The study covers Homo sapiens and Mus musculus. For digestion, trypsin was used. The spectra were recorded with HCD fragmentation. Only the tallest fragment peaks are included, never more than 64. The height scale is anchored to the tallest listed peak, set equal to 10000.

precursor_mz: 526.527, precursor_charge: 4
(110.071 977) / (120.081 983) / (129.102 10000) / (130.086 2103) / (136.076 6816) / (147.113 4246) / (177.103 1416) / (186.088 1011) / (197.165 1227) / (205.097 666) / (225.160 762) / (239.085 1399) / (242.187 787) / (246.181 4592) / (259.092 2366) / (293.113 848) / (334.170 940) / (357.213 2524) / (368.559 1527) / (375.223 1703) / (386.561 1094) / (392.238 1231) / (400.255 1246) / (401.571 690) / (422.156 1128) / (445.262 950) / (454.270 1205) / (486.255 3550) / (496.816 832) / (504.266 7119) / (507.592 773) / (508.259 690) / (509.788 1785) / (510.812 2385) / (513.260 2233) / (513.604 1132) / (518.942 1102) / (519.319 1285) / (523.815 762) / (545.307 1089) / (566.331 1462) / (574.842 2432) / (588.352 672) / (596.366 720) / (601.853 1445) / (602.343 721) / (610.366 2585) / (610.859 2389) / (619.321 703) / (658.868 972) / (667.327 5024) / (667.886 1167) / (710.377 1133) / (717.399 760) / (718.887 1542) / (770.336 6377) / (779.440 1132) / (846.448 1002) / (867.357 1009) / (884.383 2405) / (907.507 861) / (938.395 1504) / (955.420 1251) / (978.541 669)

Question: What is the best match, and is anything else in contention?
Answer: KLTGIKHELQANCYEEVK
How sure: confident
Runners-up: none close

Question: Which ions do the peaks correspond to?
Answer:
147.11 → y1
246.18 → y2
375.22 → y3
504.27 → y4
667.33 → y5
334.17 → y5^2
770.34 → y6
884.38 → y7
955.42 → y8
242.19 → b2
400.26 → b4
454.27 → b8^2
510.81 → b9^2
574.84 → b10^2
610.37 → b11^2
445.26 → b12^3
718.89 → b13^2
129.10 → y1-H2O
130.09 → y1-NH3
357.21 → y3-H2O
486.26 → y4-H2O
867.36 → y7-NH3
938.40 → y8-NH3
225.16 → b2-NH3
566.33 → b10-NH3^2
601.85 → b11-NH3^2
658.87 → b12-NH3^2
710.38 → b13-NH3^2
186.09 → internal AN
259.09 → internal EE
293.11 → internal YE
422.16 → internal YEE
110.07 → immonium H
136.08 → immonium Y